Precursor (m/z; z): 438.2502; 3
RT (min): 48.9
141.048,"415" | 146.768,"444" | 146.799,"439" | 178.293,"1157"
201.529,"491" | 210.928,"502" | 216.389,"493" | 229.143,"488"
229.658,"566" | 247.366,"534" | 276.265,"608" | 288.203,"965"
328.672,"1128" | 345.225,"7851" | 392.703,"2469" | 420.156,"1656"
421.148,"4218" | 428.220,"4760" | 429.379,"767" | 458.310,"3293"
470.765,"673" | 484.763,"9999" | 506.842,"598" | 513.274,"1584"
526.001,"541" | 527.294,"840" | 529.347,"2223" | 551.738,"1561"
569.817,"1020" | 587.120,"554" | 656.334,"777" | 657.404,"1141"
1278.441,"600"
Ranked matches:
1. RQELEQALGIR	99%
Modifications: none
Elemental formula: C55H97N19O18
Backbone bonds with an ion: 7 of 10
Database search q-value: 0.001
Measured neutral mass: 1311.729 Da
Identified fragments:
141.048,"415" <?> | 146.768,"444" <?> | 146.799,"439" <?> | 178.293,"1157" <?>
201.529,"491" <?> | 210.928,"502" <?> | 216.389,"493" <?> | 229.143,"488" <?>
229.658,"566" <y_4²⁺> | 247.366,"534" <?> | 276.265,"608" <?> | 288.203,"965" <y_2>
328.672,"1128" <b_5²⁺> | 345.225,"7851" <y_3> | 392.703,"2469" <b_6²⁺> | 420.156,"1656" <?>
421.148,"4218" <?> | 428.220,"4760" <b_7²⁺> | 429.379,"767" <?> | 458.310,"3293" <y_4>
470.765,"673" <?> | 484.763,"9999" <b_8²⁺> | 506.842,"598" <?> | 513.274,"1584" <b_9²⁺>
526.001,"541" <?> | 527.294,"840" <b_4> | 529.347,"2223" <y_5> | 551.738,"1561" <?>
569.817,"1020" <b_10²⁺> | 587.120,"554" <?> | 656.334,"777" <b_5> | 657.404,"1141" <y_6>
1278.441,"600" <?>

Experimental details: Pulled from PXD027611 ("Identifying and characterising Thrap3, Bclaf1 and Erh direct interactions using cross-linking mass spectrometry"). The sample derives from Mus musculus. Sample details: strain: mouse embryonic stem cells; material: nuclear extract; treatment: DSSO cross-linking; extract: anti-ARID1A immunoprecipitation, high-pH reversed-phase fractionated. Protein digestion was performed with trypsin. Instrument: Orbitrap Fusion Lumos; fragmentation: CID.